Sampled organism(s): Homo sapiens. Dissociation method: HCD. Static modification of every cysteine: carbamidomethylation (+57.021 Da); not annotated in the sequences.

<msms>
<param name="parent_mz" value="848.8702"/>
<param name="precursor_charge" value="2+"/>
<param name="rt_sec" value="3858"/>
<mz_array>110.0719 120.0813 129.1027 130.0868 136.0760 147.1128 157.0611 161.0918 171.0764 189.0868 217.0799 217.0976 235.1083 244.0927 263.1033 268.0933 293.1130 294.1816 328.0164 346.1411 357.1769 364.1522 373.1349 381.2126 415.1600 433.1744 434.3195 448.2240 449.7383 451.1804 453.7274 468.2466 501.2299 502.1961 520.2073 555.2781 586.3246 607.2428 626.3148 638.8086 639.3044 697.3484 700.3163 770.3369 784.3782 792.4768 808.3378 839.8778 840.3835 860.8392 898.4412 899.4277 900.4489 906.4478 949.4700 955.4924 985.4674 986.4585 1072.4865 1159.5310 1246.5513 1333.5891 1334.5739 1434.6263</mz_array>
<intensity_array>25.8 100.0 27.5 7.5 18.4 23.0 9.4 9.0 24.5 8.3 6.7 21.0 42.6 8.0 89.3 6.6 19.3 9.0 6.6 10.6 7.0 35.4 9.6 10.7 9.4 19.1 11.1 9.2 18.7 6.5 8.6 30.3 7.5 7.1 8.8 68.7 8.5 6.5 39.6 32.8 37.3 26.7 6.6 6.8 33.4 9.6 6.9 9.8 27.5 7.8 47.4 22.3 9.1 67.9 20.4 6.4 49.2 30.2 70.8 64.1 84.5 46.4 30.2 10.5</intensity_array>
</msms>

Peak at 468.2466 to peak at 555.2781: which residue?
The observed gap, 87.0315, agrees with the residue mass of serine (S), 87.0320.

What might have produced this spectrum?
FDTSSSSSNSAASSSFK
Est. probability: 0.99

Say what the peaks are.
- 147.11: y1
- 294.18: y2
- 381.21: y3
- 468.25: y4
- 555.28: y5
- 626.31: y6
- 697.35: y7
- 784.38: y8
- 898.44: y9
- 985.47: y10
- 1072.49: y11
- 1159.53: y12
- 1246.55: y13
- 1333.59: y14
- 1434.63: y15
- 263.10: b2
- 364.15: b3
- 451.18: b4
- 129.10: y1-18
- 130.09: y1-17
- 346.14: b3-18
- 433.17: b4-18
- 520.21: b5-18
- 607.24: b6-18
- 235.11: a2
- 839.88: prec-18^2+
- 161.09: int. TS-28
- 171.08: int. TS-18
- 189.09: int. TS
- 217.08: int. DT
- 120.08: imm. F

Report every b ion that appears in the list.
b2, b3 and b4.

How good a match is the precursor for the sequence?
The error is +2.0 ppm relative to the theoretical m/z of 848.8685.

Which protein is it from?
Nuclear pore complex protein Nup153 (NUP153, P49790), residues 888 to 904.